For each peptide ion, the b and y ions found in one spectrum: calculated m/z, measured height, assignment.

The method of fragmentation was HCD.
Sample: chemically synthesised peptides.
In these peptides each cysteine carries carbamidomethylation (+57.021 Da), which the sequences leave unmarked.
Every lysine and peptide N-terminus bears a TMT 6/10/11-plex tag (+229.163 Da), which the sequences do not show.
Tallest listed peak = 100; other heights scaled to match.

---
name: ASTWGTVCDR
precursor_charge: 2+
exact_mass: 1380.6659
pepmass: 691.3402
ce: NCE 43
mz_array: [175.12, 290.15, 301.21, 388.24, 450.18, 489.29, 549.24, 650.29, 675.37, 707.31, 732.39, 833.44, 893.39, 932.50, 994.44, 1081.47, 1207.56]
intensity_array: [100, 11, 34, 24, 8, 32, 7, 3, 12, 11, 25, 18, 8, 2, 5, 8, 7]
annotation: ["y1", "y2", "b1", "b2", "y3", "b3", "y4", "y5", "b4", "y6", "b5", "b6", "y7", "b7", "y8", "y9", "b9"]

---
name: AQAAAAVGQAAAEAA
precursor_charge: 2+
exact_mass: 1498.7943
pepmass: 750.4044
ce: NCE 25
mz_array: [161.09, 290.13, 361.17, 432.21, 571.34, 642.38, 688.33, 713.41, 812.48, 869.50, 997.56, 1068.60, 1139.64, 1210.67]
intensity_array: [10, 10, 10, 5, 14, 24, 5, 67, 100, 24, 38, 38, 29, 14]
annotation: ["y2", "y3", "y4", "y5", "b4", "b5", "y8", "b6", "b7", "b8", "b9", "b10", "b11", "b12"]

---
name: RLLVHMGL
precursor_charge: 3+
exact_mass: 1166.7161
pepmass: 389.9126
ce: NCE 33
mz_array: [132.10, 189.12, 193.64, 250.18, 306.72, 320.16, 356.26, 386.27, 424.79, 490.31, 518.82, 612.44, 711.51, 848.57]
intensity_array: [9, 10, 2, 1, 6, 2, 23, 2, 100, 4, 6, 5, 17, 2]
annotation: ["y1", "y2", "b1^2", "b2^2", "b3^2", "y3", "b4^2", "b1", "b5^2", "b6^2", "b7^2", "b3", "b4", "b5"]

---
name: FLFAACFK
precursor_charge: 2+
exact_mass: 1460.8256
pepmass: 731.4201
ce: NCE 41
mz_array: [376.28, 377.24, 490.32, 523.34, 637.39, 683.37, 708.43, 754.41, 779.47, 825.45, 939.50, 972.52, 1085.60]
intensity_array: [35, 100, 66, 26, 50, 29, 40, 29, 22, 27, 10, 19, 12]
annotation: ["y1", "b1", "b2", "y2", "b3", "y3", "b4", "y4", "b5", "y5", "b6", "y6", "y7"]